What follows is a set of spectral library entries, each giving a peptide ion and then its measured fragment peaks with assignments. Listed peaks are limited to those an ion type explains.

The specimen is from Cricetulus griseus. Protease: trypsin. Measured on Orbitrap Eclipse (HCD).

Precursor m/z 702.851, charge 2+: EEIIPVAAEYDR
169.133 4 int(PV-CO)
175.118 7 y1
183.148 3 int(IP-CO)
197.127 3 int(PV)
211.142 2 int(IP)
231.097 4 a2
241.081 4 b2-H2O
242.149 4 int(VAA)
259.092 34 b2
354.165 7 b3-H2O
372.176 29 b3
453.204 2 y3
457.264 2 a4
460.725 9 y8 2+
485.262 2 b4
517.267 2 y9 2+
653.285 3 y5
724.325 9 y6
823.396 4 y7
903.422 2 y8-NH3
920.444 100 y8
1033.527 9 y9
1146.615 3 y10
1147.614 3 y10 iso1
Confidence: 0.99